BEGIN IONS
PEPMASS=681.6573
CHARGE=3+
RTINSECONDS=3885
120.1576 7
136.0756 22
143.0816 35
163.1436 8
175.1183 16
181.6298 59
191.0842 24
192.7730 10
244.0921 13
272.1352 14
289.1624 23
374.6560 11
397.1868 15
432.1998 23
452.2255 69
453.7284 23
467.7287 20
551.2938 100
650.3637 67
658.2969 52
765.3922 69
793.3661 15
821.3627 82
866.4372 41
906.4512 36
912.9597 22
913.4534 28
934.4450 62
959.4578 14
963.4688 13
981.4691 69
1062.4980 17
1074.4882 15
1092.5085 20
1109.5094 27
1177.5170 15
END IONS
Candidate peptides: {"SMGRPEYLQDTDVVYNR": "high"}
Mods: none | Theoretical neutral mass: 2041.9527 Da | Error: -1.3 ppm | Measured neutral mass: 2041.950 Da | Termini: one end was not made by the enzyme
Labelled peaks: 136.08 -> immonium Y | 175.12 -> y1 | 191.08 -> a2 | 244.09 -> int QD | 272.14 -> y2-17 | 289.16 -> y2 | 432.20 -> b4 | 452.23 -> y3 | 467.73 -> b8(2+) | 551.29 -> y4 | 650.36 -> y5 | 658.30 -> b6 | 765.39 -> y6 | 793.37 -> a7 | 821.36 -> b7 | 866.44 -> y7 | 906.45 -> a8 | 912.96 -> y15(2+) | 913.45 -> y15(2+)+i | 934.45 -> b8 | 963.47 -> y8-18 | 981.47 -> y8 | 1062.50 -> b9 | 1092.51 -> y9-17 | 1109.51 -> y9 | 1177.52 -> b10

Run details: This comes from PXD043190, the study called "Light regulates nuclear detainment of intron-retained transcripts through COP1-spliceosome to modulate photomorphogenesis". Sample organism: Arabidopsis thaliana. Proteins were subjected to digestion with trypsin. MS/MS on Orbitrap Fusion, fragmentation by HCD.